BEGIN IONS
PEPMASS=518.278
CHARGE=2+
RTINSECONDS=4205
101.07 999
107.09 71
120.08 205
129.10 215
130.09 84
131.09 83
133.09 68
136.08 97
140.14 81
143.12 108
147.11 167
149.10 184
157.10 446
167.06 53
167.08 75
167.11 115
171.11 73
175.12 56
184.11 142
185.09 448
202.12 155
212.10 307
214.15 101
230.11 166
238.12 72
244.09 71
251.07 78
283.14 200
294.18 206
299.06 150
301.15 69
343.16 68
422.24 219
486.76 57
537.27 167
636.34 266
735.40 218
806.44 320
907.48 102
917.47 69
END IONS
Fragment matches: 147.11 = y1; 294.18 = y2; 422.24 = y4; 537.27 = y5; 636.34 = y6; 735.40 = y7; 806.44 = y8; 907.48 = y9; 230.11 = b2; 301.15 = b3; 129.10 = y1-18; 130.09 = y1-17; 212.10 = b2-18; 283.14 = b3-18; 101.07 = a1; 202.12 = a2; 143.12 = internal AV-28; 171.11 = internal AV; 244.09 = internal DGA; 343.16 = internal VDGA; 120.08 = immonium F
Peptide: [Carbamidomethyl]-ATAVVDGAFK
ID confidence: probable
Modifications: carbamidomethylation on the N-terminus
Calculated mass: 1034.5397 Da
Explained intensity: 64%
Backbone bonds with an ion: 8 of 9
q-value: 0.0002
Protein match: Peroxiredoxin-2 (PRDX2, P32119)
Precursor neutral mass: 1034.541 Da

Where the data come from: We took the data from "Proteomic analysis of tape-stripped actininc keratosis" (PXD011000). The sample was prepared from Homo sapiens. Conditions of this sample: material: skin stratum corneum (tape strip); clinical group: actinic keratosis lesion. For digestion, trypsin was used. Acquisition details: instrument Q Exactive, fragmentation HCD.